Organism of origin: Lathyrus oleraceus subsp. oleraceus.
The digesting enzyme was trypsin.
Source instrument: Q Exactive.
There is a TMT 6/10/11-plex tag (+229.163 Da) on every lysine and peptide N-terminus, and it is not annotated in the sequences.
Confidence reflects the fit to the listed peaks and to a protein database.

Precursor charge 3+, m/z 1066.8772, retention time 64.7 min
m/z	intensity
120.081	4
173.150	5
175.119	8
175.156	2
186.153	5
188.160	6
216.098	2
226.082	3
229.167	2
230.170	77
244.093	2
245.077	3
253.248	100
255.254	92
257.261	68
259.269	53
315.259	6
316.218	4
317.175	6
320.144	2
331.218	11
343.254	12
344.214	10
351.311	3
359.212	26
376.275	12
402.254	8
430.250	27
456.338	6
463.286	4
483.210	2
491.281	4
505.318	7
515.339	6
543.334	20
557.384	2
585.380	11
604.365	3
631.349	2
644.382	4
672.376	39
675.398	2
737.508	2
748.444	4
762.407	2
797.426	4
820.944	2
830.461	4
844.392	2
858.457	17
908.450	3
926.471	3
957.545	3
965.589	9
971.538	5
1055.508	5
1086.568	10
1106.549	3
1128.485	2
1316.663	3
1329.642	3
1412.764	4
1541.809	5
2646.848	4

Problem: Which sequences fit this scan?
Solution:
1. EALEWLDENQTVEKEEYEEK: fairly high, 90%

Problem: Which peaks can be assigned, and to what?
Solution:
376.275	y1
505.318	y2
797.426	y4
926.471	y5
1055.508	y6
1412.764	y7
1541.809	y8
820.944	y9 2+
359.212	b1
430.250	b2
543.334	b3
672.376	b4
858.457	b5
971.538	b6
1086.568	b7
1329.642	b9
908.450	y5-H2O
762.407	y8-H2O 2+
331.218	a1
402.254	a2
515.339	a3
644.382	a4
830.461	a5
230.170	tag ion

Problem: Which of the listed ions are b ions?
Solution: b1, b2, b3, b4, b5, b6, b7 and b9.

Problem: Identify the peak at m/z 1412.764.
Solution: The ion y7 gives the peak at m/z 1412.764; it corresponds to the last 7 residues (KEEYEEK), charge 1+.